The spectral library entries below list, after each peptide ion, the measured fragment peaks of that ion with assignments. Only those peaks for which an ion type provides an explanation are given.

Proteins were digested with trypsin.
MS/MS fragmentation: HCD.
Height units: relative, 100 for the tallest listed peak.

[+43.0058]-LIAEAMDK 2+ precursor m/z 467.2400
102.0550	2	imm E
104.0529	4	imm M
129.1022	100	a1
130.0865	8	y1-NH3
147.1128	16	y1
157.0973	52	b1
157.1340	4	internal-IA-CO
173.0924	6	internal-AE-CO
175.0903	3	internal-AM-CO
185.1289	6	internal-IA
201.0871	21	internal-AE
203.0847	3	internal-AM
244.1292	5	y2-H2O
245.1134	3	y2-NH3
247.0752	3	internal-MD
262.1400	36	y2
270.1813	13	b2
272.1242	30	internal-AEA
314.1710	6	internal-IAE
318.1123	6	internal-AMD
341.2173	3	b3
375.1697	3	y3-H2O
385.2080	6	internal-IAEA
393.1802	22	y3
403.1652	3	internal-AEAM
447.1553	2	internal-EAMD
464.2174	31	y4
575.2509	5	y5-H2O
593.2610	19	y5
664.2972	86	y6
777.3810	30	y7
Confidence: 90%

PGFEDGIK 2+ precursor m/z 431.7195
102.0550	2	imm E
120.0809	22	imm F
127.0867	18	a2
129.1024	23	y1-H2O
130.0864	30	y1-NH3
143.1180	5	internal-GI-CO
147.1129	42	y1
155.0816	28	b2
171.1130	2	internal-GI
177.1024	8	internal-GF-CO
205.0973	5	internal-GF
227.0663	2	internal-ED-H2O
245.0769	2	internal-ED
249.1235	2	internal-FE-CO
260.1969	6	y2
274.1556	2	a3
277.1184	5	internal-FE
286.1400	1	internal-DGI
302.0996	3	internal-EDG
302.1499	7	b3
317.2186	34	y3
334.1402	2	internal-GFE
392.1452	3	internal-FED
449.1673	8	internal-GFED
528.2086	2	b5-H2O
543.2777	4	y5-H2O
546.2201	9	b5
561.2884	11	y5
575.2456	2	a6
585.2313	2	b6-H2O
603.2412	6	b6
708.3569	22	y6
747.3690	5	y7-H2O
765.3784	100	y7
Confidence: 99%